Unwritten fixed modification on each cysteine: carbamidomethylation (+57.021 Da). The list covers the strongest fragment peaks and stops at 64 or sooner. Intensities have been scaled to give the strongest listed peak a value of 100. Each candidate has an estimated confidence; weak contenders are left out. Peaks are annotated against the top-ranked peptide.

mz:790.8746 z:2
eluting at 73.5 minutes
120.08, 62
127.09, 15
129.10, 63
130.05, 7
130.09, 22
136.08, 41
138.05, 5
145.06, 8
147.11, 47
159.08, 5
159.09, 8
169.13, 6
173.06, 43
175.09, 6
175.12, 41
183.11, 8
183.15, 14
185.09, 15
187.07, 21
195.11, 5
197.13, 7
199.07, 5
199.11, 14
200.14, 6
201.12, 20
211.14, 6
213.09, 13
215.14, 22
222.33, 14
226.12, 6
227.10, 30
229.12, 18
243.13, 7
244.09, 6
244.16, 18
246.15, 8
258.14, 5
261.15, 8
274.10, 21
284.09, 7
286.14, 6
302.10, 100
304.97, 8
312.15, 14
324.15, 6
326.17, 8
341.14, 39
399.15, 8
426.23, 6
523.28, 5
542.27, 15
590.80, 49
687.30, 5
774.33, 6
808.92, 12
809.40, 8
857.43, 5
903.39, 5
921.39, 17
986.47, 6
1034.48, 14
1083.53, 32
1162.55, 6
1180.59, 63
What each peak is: 147.11 is y1 +K | 857.43 is y7 | 986.47 is y8 +E | 1083.53 is y9 +P | 542.27 is y9++ | 1180.59 is y10 +P | 590.80 is y10++ | 173.06 is b2 +DG | 302.10 is b3 +E | 129.10 is y1-H2O | 130.09 is y1-NH3 | 284.09 is b3-H2O | 145.06 is a2 | 274.10 is a3 | 159.08 is internal GE-CO | 169.13 is internal VP-CO | 187.07 is internal GE | 195.11 is internal PP | 197.13 is internal VP | 199.11 is internal PE-CO | 201.12 is internal EV-CO | 227.10 is internal PE | 229.12 is internal EV | 286.14 is internal GEV | 324.15 is internal PPE | 326.17 is internal EVP | 687.30 is internal PPEEFS | 120.08 is imm F
Best hit: DGEVPPEEFSSFIK
Confidence in the match: 99%
PTMs: none
Monoisotopic mass: 1579.7406 Da
Error: -3.8 ppm
Matched intensity: 62%
Cleavages seen: 7 of 13
Order not fixed by the main ion series: D1-G2, E8-I13

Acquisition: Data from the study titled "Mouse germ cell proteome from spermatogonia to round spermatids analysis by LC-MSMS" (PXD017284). Taxonomy: Mus musculus. Sample conditions: material: male germ cells; fraction: fraction 1. Protein cleavage by trypsin. Spectra were acquired by HCD fragmentation; the instrument was Q Exactive HF.